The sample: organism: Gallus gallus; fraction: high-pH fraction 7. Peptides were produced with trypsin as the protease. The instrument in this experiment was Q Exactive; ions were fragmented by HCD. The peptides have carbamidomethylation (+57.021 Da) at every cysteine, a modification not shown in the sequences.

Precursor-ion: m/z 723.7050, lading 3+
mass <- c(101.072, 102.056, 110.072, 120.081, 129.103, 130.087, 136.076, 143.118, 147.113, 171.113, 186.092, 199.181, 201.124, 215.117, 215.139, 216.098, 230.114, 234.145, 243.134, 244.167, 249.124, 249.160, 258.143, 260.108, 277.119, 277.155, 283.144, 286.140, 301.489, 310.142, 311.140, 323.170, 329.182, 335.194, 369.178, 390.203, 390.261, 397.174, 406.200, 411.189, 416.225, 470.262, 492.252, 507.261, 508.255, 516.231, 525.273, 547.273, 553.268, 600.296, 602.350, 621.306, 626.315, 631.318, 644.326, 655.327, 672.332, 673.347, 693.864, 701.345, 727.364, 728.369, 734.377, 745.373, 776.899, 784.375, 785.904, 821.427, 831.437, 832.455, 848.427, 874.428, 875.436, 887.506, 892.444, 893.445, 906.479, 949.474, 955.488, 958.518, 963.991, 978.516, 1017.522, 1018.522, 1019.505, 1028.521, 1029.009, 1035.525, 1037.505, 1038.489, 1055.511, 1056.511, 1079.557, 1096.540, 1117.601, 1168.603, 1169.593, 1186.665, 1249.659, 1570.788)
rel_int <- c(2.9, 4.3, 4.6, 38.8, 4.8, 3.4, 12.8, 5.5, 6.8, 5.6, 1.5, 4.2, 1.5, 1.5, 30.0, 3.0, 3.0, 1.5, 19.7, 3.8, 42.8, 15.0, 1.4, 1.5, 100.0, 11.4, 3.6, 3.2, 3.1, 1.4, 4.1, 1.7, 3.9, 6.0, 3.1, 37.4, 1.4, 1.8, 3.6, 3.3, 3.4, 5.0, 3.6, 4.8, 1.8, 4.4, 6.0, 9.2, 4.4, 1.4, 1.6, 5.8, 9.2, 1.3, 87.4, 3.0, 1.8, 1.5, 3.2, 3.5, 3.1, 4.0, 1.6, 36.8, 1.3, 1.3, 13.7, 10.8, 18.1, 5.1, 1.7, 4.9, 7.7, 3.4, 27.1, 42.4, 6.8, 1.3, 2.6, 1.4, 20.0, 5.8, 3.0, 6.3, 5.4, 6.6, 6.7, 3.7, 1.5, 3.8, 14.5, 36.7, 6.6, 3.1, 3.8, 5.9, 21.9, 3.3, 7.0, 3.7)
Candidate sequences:
* IEN[Deamidated]GIAPSHGLTFPINSCLK, 99%
Modifications: deamidation on N3
Monoisotopic mass: 2168.0936 Da
Precursor error: -0.2 ppm
Bonds covered: 15 of 19
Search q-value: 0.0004
Species: Gallus gallus
Peak annotations:
- Imm-F, 120.08
- a2+, 215.14
- y18++, 963.99
- b2+, 243.13
- y7+, 831.44
- y14++, 785.90
- y15++, 821.43
- b17++, 875.44
- y11+, 1249.66
- y1+, 147.11
- y17++, 906.48
- y9+, 1079.56
- y19++, 1028.52
- y8+, 978.52
- y5+, 621.31
- y19-H2O++, 1019.51
- y1-H2O+, 129.10
- y4+, 507.26
- Imm-H, 110.07
- Imm-E, 102.06
- y13-H2O++, 728.37
- y14+, 1570.79
- y7++, 416.23
- y1-NH3+, 130.09
- int N[Deamidated]GI, 286.14
- y12++, 693.86
- y18-NH3++, 955.49
- b4-H2O+, 397.17
- y6+, 734.38
- y14-H2O++, 776.90